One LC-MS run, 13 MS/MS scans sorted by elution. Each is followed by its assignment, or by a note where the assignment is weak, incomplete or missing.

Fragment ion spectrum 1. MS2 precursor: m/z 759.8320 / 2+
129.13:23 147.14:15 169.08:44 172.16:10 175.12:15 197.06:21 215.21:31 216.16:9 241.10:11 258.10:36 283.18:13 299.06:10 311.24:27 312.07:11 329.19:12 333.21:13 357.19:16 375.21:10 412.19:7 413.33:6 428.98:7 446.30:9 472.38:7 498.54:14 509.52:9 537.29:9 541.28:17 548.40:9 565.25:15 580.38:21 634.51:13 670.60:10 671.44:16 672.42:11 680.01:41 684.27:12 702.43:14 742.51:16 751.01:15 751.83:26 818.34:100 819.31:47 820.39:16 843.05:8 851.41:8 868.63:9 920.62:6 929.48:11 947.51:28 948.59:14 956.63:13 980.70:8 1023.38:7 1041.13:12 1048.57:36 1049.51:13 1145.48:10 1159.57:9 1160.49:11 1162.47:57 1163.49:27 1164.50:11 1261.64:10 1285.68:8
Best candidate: GCPVNTEPSGPTCEK (confidence 90%)
Fragment assignments: [(129.13, "y_1-H2O"), (147.14, "y_1"), (258.10, "b_3"), (329.19, "a_4"), (357.19, "b_4"), (634.51, "y_6"), (680.01, "y_13++"), (684.27, "b_7-NH3"), (751.01, "precursor-H2O++"), (818.34, "y_8"), (819.31, "y_8 isotope"), (929.48, "y_9-H2O"), (947.51, "y_9"), (948.59, "y_9 isotope"), (1048.57, "y_10"), (1049.51, "y_10 isotope"), (1145.48, "y_11-NH3"), (1162.47, "y_11"), (1163.49, "y_11 isotope"), (1261.64, "y_12")]

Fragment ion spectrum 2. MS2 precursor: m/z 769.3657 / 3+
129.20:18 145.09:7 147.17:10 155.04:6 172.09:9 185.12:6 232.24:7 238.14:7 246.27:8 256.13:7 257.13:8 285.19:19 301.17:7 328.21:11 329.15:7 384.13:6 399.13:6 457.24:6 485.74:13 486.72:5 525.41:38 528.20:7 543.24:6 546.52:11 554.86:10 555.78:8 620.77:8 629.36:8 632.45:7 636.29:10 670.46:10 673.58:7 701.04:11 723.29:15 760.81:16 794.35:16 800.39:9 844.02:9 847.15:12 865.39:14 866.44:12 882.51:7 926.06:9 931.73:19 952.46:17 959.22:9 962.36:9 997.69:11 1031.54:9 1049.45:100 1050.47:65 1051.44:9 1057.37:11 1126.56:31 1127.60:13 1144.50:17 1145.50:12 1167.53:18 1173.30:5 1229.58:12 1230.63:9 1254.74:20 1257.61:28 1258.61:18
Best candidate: RLNQSAENGSSLPSAASSCAEAR (confidence 90%)
Fragment assignments: [(129.20, "a_1"), (246.27, "y_2"), (384.13, "b_3"), (457.24, "b_8++"), (485.74, "b_9++"), (525.41, "y_11++"), (629.36, "b_12++"), (636.29, "y_6"), (670.46, "b_6"), (723.29, "y_7"), (794.35, "y_8"), (865.39, "y_9"), (952.46, "y_10 or b_9-H2O"), (962.36, "y_20++"), (1049.45, "y_11"), (1050.47, "y_11 isotope"), (1057.37, "b_10 or b_22-H2O++"), (1126.56, "b_11-H2O"), (1127.60, "b_11-H2O isotope"), (1144.50, "b_11"), (1145.50, "b_11 isotope"), (1257.61, "b_12"), (1258.61, "b_12 isotope")]

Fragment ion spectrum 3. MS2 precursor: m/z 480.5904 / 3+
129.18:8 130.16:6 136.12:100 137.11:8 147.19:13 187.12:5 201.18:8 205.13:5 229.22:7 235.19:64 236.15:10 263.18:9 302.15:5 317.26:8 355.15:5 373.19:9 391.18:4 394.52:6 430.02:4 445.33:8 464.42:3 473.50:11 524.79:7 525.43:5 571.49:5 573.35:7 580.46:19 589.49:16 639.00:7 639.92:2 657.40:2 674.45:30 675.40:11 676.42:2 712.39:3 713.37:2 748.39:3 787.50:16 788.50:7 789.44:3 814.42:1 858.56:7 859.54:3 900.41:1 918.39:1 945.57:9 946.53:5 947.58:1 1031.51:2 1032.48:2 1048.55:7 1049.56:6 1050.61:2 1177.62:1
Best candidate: YVECSALTQKGLK (confidence 90%)
Fragment assignments: [(129.18, "y_1-H2O"), (136.12, "imm. Y"), (147.19, "y_1"), (235.19, "a_2"), (263.18, "b_2"), (317.26, "y_3"), (394.52, "y_7++"), (430.02, "y_8++"), (445.33, "y_4"), (464.42, "y_9-H2O++"), (473.50, "y_9++"), (524.79, "y_10++"), (573.35, "y_5"), (580.46, "y_11-H2O++"), (589.49, "y_11++"), (674.45, "y_6"), (675.40, "y_6 isotope"), (748.39, "b_7-H2O"), (787.50, "y_7"), (788.50, "y_7 isotope"), (858.56, "y_8"), (859.54, "y_8 isotope"), (945.57, "y_9"), (946.53, "y_9 isotope"), (1048.55, "y_10"), (1177.62, "y_11")]

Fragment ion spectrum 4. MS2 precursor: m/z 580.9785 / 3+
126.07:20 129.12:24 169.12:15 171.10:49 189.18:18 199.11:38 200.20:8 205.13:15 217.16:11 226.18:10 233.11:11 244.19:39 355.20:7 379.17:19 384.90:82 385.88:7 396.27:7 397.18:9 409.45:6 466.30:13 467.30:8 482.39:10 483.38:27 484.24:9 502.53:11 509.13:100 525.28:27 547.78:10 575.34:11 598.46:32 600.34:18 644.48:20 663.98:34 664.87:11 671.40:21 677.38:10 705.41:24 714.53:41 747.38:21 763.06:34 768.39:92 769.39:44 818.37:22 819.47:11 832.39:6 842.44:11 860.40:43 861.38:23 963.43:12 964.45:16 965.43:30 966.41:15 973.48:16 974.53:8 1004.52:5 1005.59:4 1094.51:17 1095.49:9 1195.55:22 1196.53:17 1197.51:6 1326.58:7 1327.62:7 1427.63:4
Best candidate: GLDKETCLIPAVQEPK (confidence 90%)
Fragment assignments: [(129.12, "y_1-H2O"), (171.10, "b_2"), (226.18, "y_2-H2O"), (244.19, "y_2"), (355.20, "y_3-H2O"), (384.90, "y_7++"), (396.27, "b_4-H2O"), (397.18, "b_4-NH3"), (525.28, "b_5-H2O"), (575.34, "precursor-H2O+++"), (600.34, "y_5"), (644.48, "b_6"), (671.40, "y_6"), (747.38, "b_7"), (768.39, "y_7"), (769.39, "y_7 isotope"), (832.39, "a_8"), (842.44, "y_15++ or b_8-H2O"), (860.40, "b_8"), (861.38, "b_8 isotope"), (973.48, "b_9"), (974.53, "b_9 isotope")]

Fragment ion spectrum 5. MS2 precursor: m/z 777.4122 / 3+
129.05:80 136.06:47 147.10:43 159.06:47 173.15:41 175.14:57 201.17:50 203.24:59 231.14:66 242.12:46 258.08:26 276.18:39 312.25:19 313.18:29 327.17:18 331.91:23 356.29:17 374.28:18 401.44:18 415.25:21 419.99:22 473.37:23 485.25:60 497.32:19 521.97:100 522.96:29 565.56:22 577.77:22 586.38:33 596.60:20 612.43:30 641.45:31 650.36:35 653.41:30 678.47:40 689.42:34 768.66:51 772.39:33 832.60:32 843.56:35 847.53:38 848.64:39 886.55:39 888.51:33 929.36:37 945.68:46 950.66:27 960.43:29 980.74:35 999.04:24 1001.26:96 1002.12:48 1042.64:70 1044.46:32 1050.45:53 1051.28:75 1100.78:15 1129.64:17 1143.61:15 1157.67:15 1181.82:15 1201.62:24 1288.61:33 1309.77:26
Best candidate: VMVTDADRSILSPGGSCGPIKVK (confidence 90%)
Fragment assignments: [(129.05, "y_1-H2O"), (147.10, "y_1"), (203.24, "a_2"), (231.14, "b_2"), (312.25, "b_3-H2O"), (356.29, "y_3-H2O"), (374.28, "y_3"), (415.25, "y_13+++"), (473.37, "y_10++"), (521.97, "y_11++"), (565.56, "y_12++"), (641.45, "y_6"), (678.47, "y_14++"), (888.51, "y_9 or b_8"), (945.68, "y_10"), (950.66, "y_19++"), (1001.26, "y_20++"), (1042.64, "y_11"), (1050.45, "y_21++"), (1129.64, "y_12"), (1201.62, "b_11"), (1288.61, "b_12")]

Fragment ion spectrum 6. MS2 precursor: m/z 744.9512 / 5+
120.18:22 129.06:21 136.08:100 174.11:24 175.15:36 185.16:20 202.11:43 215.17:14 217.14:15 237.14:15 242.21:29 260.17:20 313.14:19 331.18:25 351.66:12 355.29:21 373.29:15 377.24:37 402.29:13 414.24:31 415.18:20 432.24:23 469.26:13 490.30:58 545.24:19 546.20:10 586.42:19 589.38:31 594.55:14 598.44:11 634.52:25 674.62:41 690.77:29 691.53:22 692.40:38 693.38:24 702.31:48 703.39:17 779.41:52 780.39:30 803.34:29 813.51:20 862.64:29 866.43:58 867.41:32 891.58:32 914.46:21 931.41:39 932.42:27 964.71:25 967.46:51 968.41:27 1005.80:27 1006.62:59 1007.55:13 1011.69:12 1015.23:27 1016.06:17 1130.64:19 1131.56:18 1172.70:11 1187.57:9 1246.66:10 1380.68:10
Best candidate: NSETMPPPTHTAFSGHHLPFVGFTYTSSCVLSDR (confidence 90%)
Fragment assignments: [(120.18, "imm. F"), (136.08, "imm. Y"), (174.11, "a_2"), (175.15, "y_1"), (185.16, "b_2-NH3"), (202.11, "b_2"), (313.14, "b_3-H2O"), (331.18, "b_3"), (377.24, "y_3"), (414.24, "b_4-H2O"), (432.24, "b_4"), (490.30, "y_4"), (545.24, "b_5-H2O"), (589.38, "y_5"), (692.40, "y_6"), (779.41, "y_7"), (780.39, "y_7 isotope"), (866.43, "y_8"), (867.41, "y_8 isotope"), (967.46, "y_9"), (968.41, "y_9 isotope"), (1011.69, "b_19-H2O++"), (1015.23, "y_18++"), (1130.64, "y_10"), (1246.66, "b_12-H2O")]

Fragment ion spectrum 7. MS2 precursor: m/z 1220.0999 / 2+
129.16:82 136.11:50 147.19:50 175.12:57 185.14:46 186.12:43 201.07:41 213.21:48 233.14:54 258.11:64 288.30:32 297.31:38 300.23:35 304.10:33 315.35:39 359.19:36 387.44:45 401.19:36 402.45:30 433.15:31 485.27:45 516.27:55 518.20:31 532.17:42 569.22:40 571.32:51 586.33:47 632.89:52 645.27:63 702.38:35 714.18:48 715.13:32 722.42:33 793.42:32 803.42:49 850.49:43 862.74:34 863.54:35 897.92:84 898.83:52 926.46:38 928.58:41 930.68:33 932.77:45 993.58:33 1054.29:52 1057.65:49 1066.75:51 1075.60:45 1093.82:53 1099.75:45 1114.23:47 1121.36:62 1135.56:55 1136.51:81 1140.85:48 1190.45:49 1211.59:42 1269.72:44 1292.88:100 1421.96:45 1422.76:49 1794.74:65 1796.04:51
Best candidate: VICAEEPYICKDFPETNNILK (confidence 90%)
Fragment assignments: [(136.11, "imm. Y"), (147.19, "y_1"), (185.14, "a_2"), (213.21, "b_2"), (288.30, "a_3"), (516.27, "b_5"), (645.27, "b_6"), (702.38, "y_6"), (897.92, "y_15++"), (928.58, "y_8"), (1075.60, "y_9"), (1114.23, "y_19++"), (1121.36, "b_10"), (1190.45, "y_10"), (1794.74, "y_15")]

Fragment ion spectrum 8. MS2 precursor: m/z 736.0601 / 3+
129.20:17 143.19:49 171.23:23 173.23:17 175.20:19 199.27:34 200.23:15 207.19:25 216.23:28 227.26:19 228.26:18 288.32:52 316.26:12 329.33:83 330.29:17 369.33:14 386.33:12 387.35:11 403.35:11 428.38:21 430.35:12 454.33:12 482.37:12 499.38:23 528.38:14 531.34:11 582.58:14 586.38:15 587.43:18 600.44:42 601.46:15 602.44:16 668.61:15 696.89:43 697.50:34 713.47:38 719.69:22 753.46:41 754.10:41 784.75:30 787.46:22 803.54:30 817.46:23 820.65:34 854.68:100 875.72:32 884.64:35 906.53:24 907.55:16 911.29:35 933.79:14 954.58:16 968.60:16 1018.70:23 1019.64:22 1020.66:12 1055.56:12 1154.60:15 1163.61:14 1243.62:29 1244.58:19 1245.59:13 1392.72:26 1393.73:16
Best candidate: GITNLCVIGGDGSLTGANLFRK (confidence 90%)
Fragment assignments: [(129.20, "y_1-H2O"), (143.19, "a_2"), (171.23, "b_2"), (386.33, "b_4"), (403.35, "y_7++"), (482.37, "b_5-NH3"), (499.38, "b_5"), (582.58, "y_11++"), (602.44, "b_6"), (668.61, "y_13++"), (696.89, "y_14++"), (753.46, "y_15++"), (787.46, "y_7-H2O"), (854.68, "y_17++"), (906.53, "y_8"), (907.55, "y_8 isotope"), (911.29, "y_18++"), (1018.70, "y_20++"), (1163.61, "y_11"), (1392.72, "y_14"), (1393.73, "y_14 isotope")]

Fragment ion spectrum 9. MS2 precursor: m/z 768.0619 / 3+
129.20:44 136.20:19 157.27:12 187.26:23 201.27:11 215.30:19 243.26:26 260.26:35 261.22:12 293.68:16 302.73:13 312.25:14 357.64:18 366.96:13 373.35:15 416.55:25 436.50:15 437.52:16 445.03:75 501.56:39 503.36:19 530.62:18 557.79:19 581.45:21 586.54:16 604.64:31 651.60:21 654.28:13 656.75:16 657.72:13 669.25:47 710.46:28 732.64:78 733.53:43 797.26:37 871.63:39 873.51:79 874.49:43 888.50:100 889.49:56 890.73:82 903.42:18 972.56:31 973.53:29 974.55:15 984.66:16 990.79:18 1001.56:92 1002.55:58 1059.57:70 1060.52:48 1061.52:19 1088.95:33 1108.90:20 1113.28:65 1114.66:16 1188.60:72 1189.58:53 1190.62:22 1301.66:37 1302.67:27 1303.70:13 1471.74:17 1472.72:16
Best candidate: RGSCVTQVGLLESVYEMFRK (confidence 90%)
Fragment assignments: [(129.20, "a_1 or y_1-H2O"), (136.20, "imm. Y"), (302.73, "b_6++"), (366.96, "b_7++"), (416.55, "b_8++"), (437.52, "y_6++"), (445.03, "b_9++"), (501.56, "b_10++"), (503.36, "b_5"), (530.62, "y_8++"), (557.79, "b_11++"), (581.45, "y_4"), (651.60, "y_10++"), (710.46, "y_5"), (797.26, "b_15++"), (873.51, "y_6"), (874.49, "y_6 isotope"), (888.50, "b_9"), (889.49, "b_9 isotope"), (972.56, "y_7"), (1001.56, "b_10 or y_17++"), (1059.57, "y_8"), (1060.52, "y_8 isotope"), (1114.66, "b_11"), (1188.60, "y_9"), (1189.58, "y_9 isotope"), (1301.66, "y_10"), (1302.67, "y_10 isotope"), (1471.74, "y_12"), (1472.72, "y_12 isotope")]

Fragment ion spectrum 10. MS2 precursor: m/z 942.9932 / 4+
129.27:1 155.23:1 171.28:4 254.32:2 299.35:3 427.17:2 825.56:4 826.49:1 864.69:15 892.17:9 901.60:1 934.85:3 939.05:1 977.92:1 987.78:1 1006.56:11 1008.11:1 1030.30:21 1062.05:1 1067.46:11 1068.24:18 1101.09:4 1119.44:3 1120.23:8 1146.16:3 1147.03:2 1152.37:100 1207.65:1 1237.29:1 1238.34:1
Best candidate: STQPGVIASQVLDLRDDEFSVSSVLASDVIHATRR (confidence 60%)
Fragment assignments: [(171.28, "b_2-H2O"), (427.17, "y_7++"), (1067.46, "y_29+++"), (1068.24, "b_11"), (1119.44, "y_31+++")]

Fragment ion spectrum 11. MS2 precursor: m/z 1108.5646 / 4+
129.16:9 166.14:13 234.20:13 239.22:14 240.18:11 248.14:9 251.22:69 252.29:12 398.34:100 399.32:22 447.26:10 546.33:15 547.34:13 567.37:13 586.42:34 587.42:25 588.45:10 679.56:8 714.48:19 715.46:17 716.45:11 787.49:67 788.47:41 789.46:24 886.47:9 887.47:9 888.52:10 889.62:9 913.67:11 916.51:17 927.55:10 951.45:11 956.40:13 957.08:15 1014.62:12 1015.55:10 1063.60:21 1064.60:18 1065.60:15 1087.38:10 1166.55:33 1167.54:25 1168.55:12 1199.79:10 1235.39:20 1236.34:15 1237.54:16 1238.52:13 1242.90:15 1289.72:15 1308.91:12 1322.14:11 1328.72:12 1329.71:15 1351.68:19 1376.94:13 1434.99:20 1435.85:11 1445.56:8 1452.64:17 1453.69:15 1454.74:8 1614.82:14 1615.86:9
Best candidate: IHFPLATYAPVISAEKAYHEQLSVAEITNACFEPANQMVK (confidence 90%)
Fragment assignments: [(129.16, "y_1-H2O"), (248.14, "b_4++"), (251.22, "b_2"), (398.34, "b_3"), (399.32, "b_3 isotope"), (679.56, "b_6"), (787.49, "y_7"), (788.47, "y_7 isotope"), (916.51, "y_8"), (956.40, "b_26+++"), (1014.62, "b_9"), (1063.60, "y_9"), (1166.55, "y_10"), (1167.54, "y_10 isotope"), (1237.54, "y_11"), (1238.52, "y_11 isotope"), (1351.68, "y_12"), (1452.64, "y_13"), (1453.69, "y_13 isotope")]

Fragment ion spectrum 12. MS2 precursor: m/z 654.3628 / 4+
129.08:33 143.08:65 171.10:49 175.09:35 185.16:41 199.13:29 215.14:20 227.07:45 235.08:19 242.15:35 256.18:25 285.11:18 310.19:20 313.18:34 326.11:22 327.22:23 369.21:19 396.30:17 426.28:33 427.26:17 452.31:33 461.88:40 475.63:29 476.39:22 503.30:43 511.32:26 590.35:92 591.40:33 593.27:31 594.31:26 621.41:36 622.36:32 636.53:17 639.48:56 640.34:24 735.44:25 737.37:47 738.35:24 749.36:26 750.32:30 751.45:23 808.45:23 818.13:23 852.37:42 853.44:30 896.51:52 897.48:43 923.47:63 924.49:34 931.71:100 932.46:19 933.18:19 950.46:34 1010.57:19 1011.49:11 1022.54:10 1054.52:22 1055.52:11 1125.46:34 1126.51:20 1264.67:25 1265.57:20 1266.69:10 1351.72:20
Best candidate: AVAALLTIPEVGKSPIMADFSSQIR (confidence 99%)
Fragment assignments: [(143.08, "a_2"), (171.10, "b_2"), (175.09, "y_1"), (242.15, "b_3"), (313.18, "b_4"), (369.21, "y_6++"), (426.28, "b_5"), (503.30, "y_4"), (511.32, "a_6"), (590.35, "y_5"), (591.40, "y_5 isotope"), (621.41, "y_17+++"), (735.44, "b_8-H2O"), (737.37, "y_6"), (738.35, "y_6 isotope"), (852.37, "y_7"), (853.44, "y_7 isotope"), (923.47, "y_8"), (924.49, "y_8 isotope"), (931.71, "y_17++"), (1054.52, "y_9"), (1055.52, "y_9 isotope"), (1264.67, "y_11"), (1265.57, "y_11 isotope"), (1351.72, "y_12")]

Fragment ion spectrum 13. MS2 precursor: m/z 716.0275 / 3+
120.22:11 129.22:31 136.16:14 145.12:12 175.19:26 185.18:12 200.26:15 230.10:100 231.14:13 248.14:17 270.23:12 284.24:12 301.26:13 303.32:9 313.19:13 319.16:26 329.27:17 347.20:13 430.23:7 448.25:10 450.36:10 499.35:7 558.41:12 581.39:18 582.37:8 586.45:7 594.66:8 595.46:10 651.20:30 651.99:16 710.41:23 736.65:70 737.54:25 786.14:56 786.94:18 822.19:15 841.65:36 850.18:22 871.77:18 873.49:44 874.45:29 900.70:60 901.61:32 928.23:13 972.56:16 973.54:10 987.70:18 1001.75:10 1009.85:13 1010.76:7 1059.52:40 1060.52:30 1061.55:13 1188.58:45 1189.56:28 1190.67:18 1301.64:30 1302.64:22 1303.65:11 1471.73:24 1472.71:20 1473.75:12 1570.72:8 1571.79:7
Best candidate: GSCVTQVGLLESVYEMFRK (confidence 90%)
Fragment assignments: [(120.22, "imm. F"), (129.22, "y_1-H2O"), (136.16, "imm. Y"), (145.12, "b_2"), (230.10, "b_3-H2O"), (248.14, "b_3"), (303.32, "y_2"), (319.16, "a_4"), (347.20, "b_4"), (430.23, "b_5-H2O"), (448.25, "b_5"), (450.36, "y_3"), (581.39, "y_4"), (582.37, "y_4 isotope"), (594.66, "y_9++ or y_15-H2O+++"), (651.20, "y_10++"), (710.41, "y_5"), (736.65, "y_12++"), (786.14, "y_13++"), (850.18, "y_14++"), (873.49, "y_6"), (874.45, "y_6 isotope"), (900.70, "y_15++"), (972.56, "y_7"), (973.54, "y_7 isotope"), (1001.75, "y_17++"), (1059.52, "y_8"), (1060.52, "y_8 isotope"), (1188.58, "y_9"), (1189.56, "y_9 isotope"), (1301.64, "y_10"), (1302.64, "y_10 isotope"), (1471.73, "y_12"), (1472.71, "y_12 isotope"), (1570.72, "y_13"), (1571.79, "y_13 isotope")]

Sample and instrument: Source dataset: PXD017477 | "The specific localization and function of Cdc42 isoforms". Source species: Homo sapiens. The study asks whether the two splice isoforms of CDC42, the ubiquitous (CDC42u) and the brain isoform (CDC42b), bind different partners. GFP-tagged constitutively active forms of each isoform, and a GFP-only control, were expressed in HEK cells and pulled down with GFP-Trap beads. Co-precipitated proteins were identified by LC-MS/MS with 4 replicates per condition. Conditions of this sample: strain: HEK; material: cell lysate; extract: GFP-Trap immunoprecipitation, on-bead trypsin/LysC digest; time: 2 days after transfection. Protein digestion was performed with trypsin. Peptides were fragmented with HCD and the spectra were recorded on Orbitrap Fusion. The fragment scans are low resolution (about ±0.5 m/z).